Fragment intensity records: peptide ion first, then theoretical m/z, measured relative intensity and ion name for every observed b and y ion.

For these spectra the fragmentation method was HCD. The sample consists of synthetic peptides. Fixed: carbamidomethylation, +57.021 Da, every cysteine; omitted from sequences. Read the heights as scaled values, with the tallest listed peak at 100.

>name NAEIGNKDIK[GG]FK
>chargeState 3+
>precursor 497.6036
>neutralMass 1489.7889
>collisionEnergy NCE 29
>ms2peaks
147.113	19.0 "y1"
186.087	35.0 "b2"
294.181	26.0 "y2"
315.130	13.0 "b3"
446.766	4.0 "y6 2+"
503.788	17.0 "y7 2+"
532.298	88.0 "y8 2+"
536.319	33.0 "y3"
588.840	100.0 "y9 2+"
649.403	15.0 "y4"
653.362	76.0 "y10 2+"
688.880	46.0 "y11 2+"
764.430	26.0 "y5"
892.525	10.0 "y6"
1063.589	10.0 "y8"
$$$$

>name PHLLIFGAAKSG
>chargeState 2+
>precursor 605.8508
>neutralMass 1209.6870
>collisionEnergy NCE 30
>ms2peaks
163.071	5.0 "y2"
235.119	100.0 "b2"
291.166	17.0 "y3"
348.203	22.0 "b3"
362.203	8.0 "y4"
389.734	2.0 "b7 2+"
425.253	2.0 "b8 2+"
433.241	3.0 "y5"
461.287	19.0 "b4"
490.262	10.0 "y6"
524.819	4.0 "b10 2+"
557.324	25.0 "y11 2+"
568.335	7.0 "b11 2+"
574.371	15.0 "b5"
637.330	18.0 "y7"
721.440	6.0 "b6"
750.414	12.0 "y8"
778.461	6.0 "b7"
849.498	13.0 "b8"
863.499	19.0 "y9"
920.535	21.0 "b9"
976.583	26.0 "y10"
1113.641	2.0 "y11"
$$$$

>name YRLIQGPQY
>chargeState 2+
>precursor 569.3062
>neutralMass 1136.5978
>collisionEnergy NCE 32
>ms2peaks
182.081	21.0 "y1"
310.140	3.0 "y2"
320.172	11.0 "b2"
337.703	2.0 "b5 2+"
366.214	5.0 "b6 2+"
407.193	14.0 "y3"
414.740	5.0 "b7 2+"
433.256	9.0 "b3"
464.214	9.0 "y4"
546.340	36.0 "b4"
592.273	3.0 "y5"
674.398	83.0 "b5"
731.420	100.0 "b6"
956.531	36.0 "b8"
$$$$

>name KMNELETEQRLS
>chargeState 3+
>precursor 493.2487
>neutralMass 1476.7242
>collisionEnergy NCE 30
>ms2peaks
106.050	20.0 "y1"
219.134	3.0 "y2"
252.118	2.0 "b4 2+"
260.143	3.0 "b2"
308.660	3.0 "b5 2+"
367.196	18.0 "y6 2+"
373.181	3.0 "b6 2+"
374.186	6.0 "b3"
375.235	23.0 "y3"
423.705	5.0 "b7 2+"
503.228	65.0 "b4"
503.294	100.0 "y4"
609.802	4.0 "y10 2+"
616.312	60.0 "b5"
630.306	27.0 "b10 2+"
632.336	61.0 "y5"
686.848	10.0 "b11 2+"
733.384	90.0 "y6"
745.355	37.0 "b6"
846.403	9.0 "b7"
862.427	24.0 "y7"
$$$$

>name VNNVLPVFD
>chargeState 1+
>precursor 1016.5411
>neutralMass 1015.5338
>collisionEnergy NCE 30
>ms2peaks
214.119	25.0 "b2"
281.113	43.0 "y2"
328.162	100.0 "b3"
380.182	5.0 "y3"
427.230	49.0 "b4"
477.234	96.0 "y4"
540.314	18.0 "b5"
590.318	21.0 "y5"
637.367	2.0 "b6"
736.435	3.0 "b7"
$$$$

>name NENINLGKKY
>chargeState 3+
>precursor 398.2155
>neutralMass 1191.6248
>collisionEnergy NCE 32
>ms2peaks
182.081	64.0 "y1"
244.093	38.0 "b2"
248.150	29.0 "y4 2+"
304.692	36.0 "y5 2+"
310.176	79.0 "y2"
358.136	15.0 "b3"
361.713	64.0 "y6 2+"
418.255	30.0 "y7 2+"
438.271	18.0 "y3"
471.220	6.0 "b4"
475.277	8.0 "y8 2+"
495.293	100.0 "y4"
506.283	3.0 "b9 2+"
608.377	40.0 "y5"
722.420	49.0 "y6"
835.504	4.0 "y7"
$$$$

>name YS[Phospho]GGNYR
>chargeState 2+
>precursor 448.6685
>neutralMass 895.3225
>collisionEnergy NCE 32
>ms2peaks
175.119	68.0 "y1"
331.069	6.0 "b2"
338.182	20.0 "y2"
452.225	19.0 "y3"
509.247	64.0 "y4"
566.268	100.0 "y5"
733.266	22.0 "y6"
$$$$

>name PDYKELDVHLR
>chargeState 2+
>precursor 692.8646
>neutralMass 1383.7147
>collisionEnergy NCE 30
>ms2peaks
175.119	27.6 "y1"
213.087	41.4 "b2"
288.203	6.9 "y2"
376.150	24.1 "b3"
425.262	6.9 "y3"
504.245	13.8 "b4"
505.293	13.8 "y8 2+"
524.330	37.9 "y4"
586.825	68.9 "y9 2+"
633.288	13.8 "b5"
639.357	27.6 "y5"
644.338	24.1 "y10 2+"
746.372	3.4 "b6"
752.441	51.7 "y6"
861.399	13.8 "b7"
881.484	100.0 "y7"
1009.579	31.0 "y8"
1097.526	3.4 "b9"
1172.642	17.2 "y9"
1287.669	3.4 "y10"
$$$$

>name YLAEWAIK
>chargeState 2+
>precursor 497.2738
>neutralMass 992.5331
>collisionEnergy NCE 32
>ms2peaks
147.113	8.0 "y1"
260.197	12.0 "y2"
277.155	23.0 "b2"
331.234	11.0 "y3"
348.192	2.0 "b3"
517.313	18.0 "y4"
646.356	10.0 "y5"
717.393	100.0 "y6"
830.477	23.0 "y7"
$$$$